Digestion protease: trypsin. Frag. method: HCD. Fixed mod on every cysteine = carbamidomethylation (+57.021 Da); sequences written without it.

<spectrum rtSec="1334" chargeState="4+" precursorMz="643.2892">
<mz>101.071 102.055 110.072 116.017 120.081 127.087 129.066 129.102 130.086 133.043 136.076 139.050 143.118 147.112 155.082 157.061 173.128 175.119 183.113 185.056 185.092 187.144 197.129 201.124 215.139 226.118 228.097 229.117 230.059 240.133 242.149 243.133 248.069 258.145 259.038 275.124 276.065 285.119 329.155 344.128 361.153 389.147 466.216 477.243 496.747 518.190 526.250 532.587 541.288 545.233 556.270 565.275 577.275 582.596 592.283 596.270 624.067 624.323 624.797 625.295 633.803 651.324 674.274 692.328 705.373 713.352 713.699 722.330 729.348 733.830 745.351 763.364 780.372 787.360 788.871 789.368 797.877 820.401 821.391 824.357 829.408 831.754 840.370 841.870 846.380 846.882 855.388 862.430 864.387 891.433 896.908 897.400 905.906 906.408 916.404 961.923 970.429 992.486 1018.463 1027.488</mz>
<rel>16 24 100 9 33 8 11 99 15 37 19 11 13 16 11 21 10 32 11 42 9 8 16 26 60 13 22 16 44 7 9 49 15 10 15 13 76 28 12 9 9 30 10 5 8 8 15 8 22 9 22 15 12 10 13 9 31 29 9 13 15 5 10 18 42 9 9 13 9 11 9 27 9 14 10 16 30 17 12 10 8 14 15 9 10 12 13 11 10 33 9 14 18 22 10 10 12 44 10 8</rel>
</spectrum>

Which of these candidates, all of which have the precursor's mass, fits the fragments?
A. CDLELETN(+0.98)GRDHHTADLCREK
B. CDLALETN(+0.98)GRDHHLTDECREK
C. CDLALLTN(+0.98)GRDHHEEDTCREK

A: CDLELETN(+0.98)GRDHHTADLCREK. Matched fragment ions of the b and y series: 17 for A, 5 for B and 4 for C.

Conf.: almost certain, 99%
Peak assignments:
  110.072 Imm-H
  129.102 y1-H2O
  276.065 b2
  992.486 y8
  705.373 y5
  133.043 a1
  891.433 y7
  389.147 b3
  797.877 y13^2
  102.055 Imm-E
  906.408 y15^2 M+1
  556.270 y9-H2O^2
  905.906 y15^2
  820.401 y6
  789.368 y13-NH3^2
  147.112 y1
  840.370 b14^2
  565.275 y9^2
  130.086 y1-NH3
  248.069 a2
  633.803 y10^2
  897.400 y15-NH3^2
  592.283 y4
  855.388 y14^2
  625.295 y10-NH3^2
  846.882 y14-NH3^2
  970.429 y16^2
  329.155 internal N(+0.98)GR
  1018.463 y17-NH3^2
  466.216 internal GRDH
  961.923 y16-NH3^2
  788.871 y13-H2O^2
  258.145 y2-H2O
  846.380 y14-H2O^2
  624.797 y10-H2O^2
  361.153 a3
  896.908 y15-H2O^2
  518.190 b4
  496.747 y8^2